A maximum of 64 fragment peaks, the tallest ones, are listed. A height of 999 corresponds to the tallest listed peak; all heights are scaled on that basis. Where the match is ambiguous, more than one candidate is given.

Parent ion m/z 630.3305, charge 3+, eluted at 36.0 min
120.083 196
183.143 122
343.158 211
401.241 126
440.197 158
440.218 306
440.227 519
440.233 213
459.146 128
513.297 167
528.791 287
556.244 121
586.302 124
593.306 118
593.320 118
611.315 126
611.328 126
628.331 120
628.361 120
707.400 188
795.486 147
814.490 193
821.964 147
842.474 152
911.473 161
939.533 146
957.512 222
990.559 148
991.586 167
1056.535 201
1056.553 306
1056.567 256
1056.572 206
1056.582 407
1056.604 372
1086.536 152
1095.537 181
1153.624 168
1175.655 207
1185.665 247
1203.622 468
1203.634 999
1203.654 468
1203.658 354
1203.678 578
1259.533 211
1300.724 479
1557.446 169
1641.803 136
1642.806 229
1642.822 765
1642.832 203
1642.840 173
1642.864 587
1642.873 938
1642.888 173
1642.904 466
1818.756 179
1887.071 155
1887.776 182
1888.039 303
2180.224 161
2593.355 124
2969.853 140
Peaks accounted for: 513.297 [b4], 628.331 [b5 +D], 842.474 [b7 +TL], 1056.567 [b9 +VD], 528.791 [b9²⁺], 1203.634 [b10 +F], 1300.724 [b11 +P], 707.400 [b12²⁺ +I], 1642.840 [b14 +ND], 611.315 [b5-NH3], 1185.665 [b10-H2O], 593.320 [b10-H2O²⁺], 1175.655 [a10], 343.158 [internal-IND], 440.218 [internal-PIND], 120.083 [immonium F]
Assignment: RDKLDTLVDFPINDLD
Match confidence: very high, 99%
Molecular formula: C83H133N21O29
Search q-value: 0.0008
Taxon: Homo sapiens
Neutral mass: 1887.970 Da
Order taken from the database: R1-L4, T6-L7, V8-D9, N13-D14, L15-D16

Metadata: The analysed material came from Homo sapiens. Sample details: run type: fraction series; strain: IHW09063; material: HLA-homozygous B lymphoblastoid cells; medium: RPMI with 15% fetal bovine serum and sodium pyruvate; extract: HLA-DQ-bound peptides (SPVL3 antibody affinity eluate); fraction: RP-HPLC fraction 25. No enzymatic digestion preceded the measurement of these peptides. The mass spectrometer was TripleTOF 5600.